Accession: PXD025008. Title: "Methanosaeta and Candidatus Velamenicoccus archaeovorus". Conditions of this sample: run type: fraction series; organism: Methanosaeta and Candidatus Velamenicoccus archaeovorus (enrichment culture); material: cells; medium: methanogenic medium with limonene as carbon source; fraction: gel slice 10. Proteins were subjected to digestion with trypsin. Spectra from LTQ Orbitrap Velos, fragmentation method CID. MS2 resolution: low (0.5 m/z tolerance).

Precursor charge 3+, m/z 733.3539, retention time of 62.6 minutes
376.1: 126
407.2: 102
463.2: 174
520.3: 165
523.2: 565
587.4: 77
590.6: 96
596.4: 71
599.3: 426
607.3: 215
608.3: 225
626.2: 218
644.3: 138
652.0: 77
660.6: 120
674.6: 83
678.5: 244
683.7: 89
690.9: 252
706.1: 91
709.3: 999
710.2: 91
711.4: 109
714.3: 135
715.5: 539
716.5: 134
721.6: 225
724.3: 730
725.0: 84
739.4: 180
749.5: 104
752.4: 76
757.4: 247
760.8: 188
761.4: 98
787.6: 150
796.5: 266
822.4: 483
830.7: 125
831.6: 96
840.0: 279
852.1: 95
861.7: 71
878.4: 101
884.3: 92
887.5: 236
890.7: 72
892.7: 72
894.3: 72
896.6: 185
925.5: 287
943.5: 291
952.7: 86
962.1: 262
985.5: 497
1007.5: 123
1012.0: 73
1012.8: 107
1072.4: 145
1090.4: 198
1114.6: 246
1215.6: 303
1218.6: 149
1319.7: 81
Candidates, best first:
1. NLHEIGPDDSIEEAASIMTR, 0.99
Calculated mass: 2197.0321 Da; Mass error: +3.5 ppm; Bond coverage: 10 of 19
Ion assignments:
y3: 407.2
y4: 520.3
y6: 678.5
y7: 749.5
y8: 878.4
y9: 1007.5
y18++: 985.5
b7: 761.4
b11++: 596.4
b14++: 760.8
b16++: 840.0
b17++: 896.6
b18++: 962.1
b19++: 1012.8
b11-H2O++: 587.4
b17-H2O++: 887.5
y5 or b5: 607.3
b15-H2O++ or y15-H2O++: 787.6
y15++ or b15++: 796.5